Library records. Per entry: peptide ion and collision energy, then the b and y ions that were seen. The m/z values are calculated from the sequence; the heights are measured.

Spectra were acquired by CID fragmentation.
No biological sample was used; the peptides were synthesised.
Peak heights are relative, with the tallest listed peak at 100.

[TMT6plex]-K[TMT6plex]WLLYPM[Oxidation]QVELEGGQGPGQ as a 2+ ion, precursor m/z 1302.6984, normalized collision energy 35
486.231 2 y5
543.252 1 y6
587.428 9 b1
600.274 6 y7
729.316 3 y8
773.507 9 b2
817.481 4 b9 2+
842.400 5 y9
882.002 9 b10 2+
886.591 20 b3
938.544 5 b11 2+
971.443 13 y10
999.676 52 b4
1003.065 13 b12 2+
1031.576 3 b13 2+
1060.087 6 b14 2+
1070.511 2 y11
1124.116 10 b15 2+
1152.627 17 b16 2+
1162.739 100 b5
1198.570 6 y12
1229.664 9 b18 2+
1259.792 1 b6
1406.827 3 b7
1442.658 25 y14
1534.886 4 b8
1605.721 8 y15
1633.954 10 b9
1718.805 1 y16
1762.997 7 b10
1876.081 6 b11

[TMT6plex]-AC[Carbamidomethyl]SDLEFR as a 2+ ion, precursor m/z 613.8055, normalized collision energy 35
175.119 2 y1
301.207 4 b1
322.187 90 y2
451.230 1 y3
461.238 3 b2
548.270 2 b3
564.314 78 y4
663.297 89 b4
766.373 2 y6
776.381 11 b5
905.424 100 b6
926.404 6 y7
1052.492 9 b7

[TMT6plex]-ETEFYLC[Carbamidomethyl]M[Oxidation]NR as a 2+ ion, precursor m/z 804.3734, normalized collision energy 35
289.162 4 y2
355.160 5 y5 2+
359.213 50 b1
436.197 5 y3
460.260 23 b2
589.303 96 b3
596.228 16 y4
709.312 25 y5
736.371 88 b4
872.375 30 y6
899.435 100 b5
1012.519 100 b6
1019.444 55 y7
1148.486 14 y8
1172.550 41 b7
1249.534 48 y9
1319.585 11 b8
1433.628 14 b9